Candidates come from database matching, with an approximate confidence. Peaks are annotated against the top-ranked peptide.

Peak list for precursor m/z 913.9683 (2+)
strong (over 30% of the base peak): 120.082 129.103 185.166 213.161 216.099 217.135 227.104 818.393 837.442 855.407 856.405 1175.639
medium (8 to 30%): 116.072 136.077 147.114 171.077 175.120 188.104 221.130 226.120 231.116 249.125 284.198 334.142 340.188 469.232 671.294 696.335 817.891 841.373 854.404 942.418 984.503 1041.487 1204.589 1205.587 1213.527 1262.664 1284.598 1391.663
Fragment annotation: 147.114 is y1, 837.442 is y7, 1175.639 is y10, 1262.664 is y11, 216.099 is b2, 129.103 is y1-H2O, 188.104 is a2, 120.082 is Imm-F, 136.077 is Imm-Y
Peptide: NTFTTSPQLPSTEYLK
ID confidence: high, 85%
Close rivals: something unlisted [very low, 15%]
Mods: none | Molecular formula: C82H127N19O28 | Mass error: +6.7 ppm | Cleavages seen: 5 of 15 | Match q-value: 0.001 | From protein: Proline dehydrogenase (PUT1, A0A1D8PNH4) | Taxon: Candida albicans

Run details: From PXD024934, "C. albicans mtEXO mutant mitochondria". Organism of origin: Candida albicans. Sample conditions: material: isolated mitochondria; extract: FASP trypsin digest. The proteins underwent trypsin digestion. Fragment spectra were generated by HCD and measured on LTQ Orbitrap Elite.